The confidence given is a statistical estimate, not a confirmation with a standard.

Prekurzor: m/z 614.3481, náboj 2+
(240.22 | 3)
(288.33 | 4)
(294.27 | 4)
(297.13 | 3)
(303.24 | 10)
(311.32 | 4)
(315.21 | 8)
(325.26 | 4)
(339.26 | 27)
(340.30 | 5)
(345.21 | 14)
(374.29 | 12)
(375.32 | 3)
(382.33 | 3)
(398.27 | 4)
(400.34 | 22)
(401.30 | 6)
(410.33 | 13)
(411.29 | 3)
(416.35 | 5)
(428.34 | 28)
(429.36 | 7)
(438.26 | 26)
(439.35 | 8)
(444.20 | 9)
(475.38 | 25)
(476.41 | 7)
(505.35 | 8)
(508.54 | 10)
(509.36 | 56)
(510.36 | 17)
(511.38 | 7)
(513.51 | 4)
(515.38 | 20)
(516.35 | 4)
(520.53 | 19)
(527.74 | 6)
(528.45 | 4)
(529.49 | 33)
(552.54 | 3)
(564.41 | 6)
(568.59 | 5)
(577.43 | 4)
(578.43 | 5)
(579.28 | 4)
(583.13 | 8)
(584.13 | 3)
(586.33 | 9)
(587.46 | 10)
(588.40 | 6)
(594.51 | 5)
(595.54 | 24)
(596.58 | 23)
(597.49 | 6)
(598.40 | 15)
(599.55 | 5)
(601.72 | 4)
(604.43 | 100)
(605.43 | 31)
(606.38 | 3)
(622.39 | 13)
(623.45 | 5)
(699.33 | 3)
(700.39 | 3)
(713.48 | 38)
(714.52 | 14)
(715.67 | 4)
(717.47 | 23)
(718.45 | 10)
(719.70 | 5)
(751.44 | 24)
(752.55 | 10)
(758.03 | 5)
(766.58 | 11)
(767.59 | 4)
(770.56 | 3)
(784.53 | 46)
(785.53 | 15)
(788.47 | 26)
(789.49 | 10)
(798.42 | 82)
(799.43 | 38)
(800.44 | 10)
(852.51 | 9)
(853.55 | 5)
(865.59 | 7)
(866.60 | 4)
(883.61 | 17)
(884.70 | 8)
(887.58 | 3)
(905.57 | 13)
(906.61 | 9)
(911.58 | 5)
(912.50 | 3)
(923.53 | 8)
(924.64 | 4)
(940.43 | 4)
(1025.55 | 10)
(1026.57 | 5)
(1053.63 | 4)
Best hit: GLC[+71.0371]VATPVQLR (90%)
Modified residues: propionamide on C3
Elemental formula: C53H94N16O15S
Calculated mass: 1226.6805 Da
Error: +0.9 ppm
Matched intensity: 22%
Bond coverage: 7 of 10
Precursor neutral mass: 1226.682 Da
Residues whose order the peaks leave open: G1-L2, T6-P7, V8-Q9
Marked peaks: {"288.33": "y2", "515.38": "y4", "713.48": "y6", "784.53": "y7", "883.61": "y8", "529.49": "y9²⁺", "345.21": "b3", "444.20": "b4", "1053.63": "b10", "398.27": "y3-H2O", "865.59": "y8-H2O", "598.40": "b6-H2O", "923.53": "b9-NH3", "516.35": "y4 M+1", "599.55": "b6-H2O M+1", "714.52": "y6 M+1", "785.53": "y7 M+1", "884.70": "y8 M+1", "924.64": "b9-NH3 M+1"}

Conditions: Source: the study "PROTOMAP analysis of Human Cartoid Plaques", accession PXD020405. Material from Homo sapiens was analysed. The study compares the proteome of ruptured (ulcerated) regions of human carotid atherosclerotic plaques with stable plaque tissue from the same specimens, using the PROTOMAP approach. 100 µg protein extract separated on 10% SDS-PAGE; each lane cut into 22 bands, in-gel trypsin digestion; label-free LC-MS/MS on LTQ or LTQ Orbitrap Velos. Experimental condition: material: carotid atherosclerotic plaque tissue; clinical group: carotid atherosclerosis; method: SDS-PAGE in-gel tryptic digest, label-free LC-MS/MS; fraction: gel band 1. Digestion enzyme: trypsin. Tandem mass spectra were obtained by CID. Fragment tolerance: 0.5 m/z.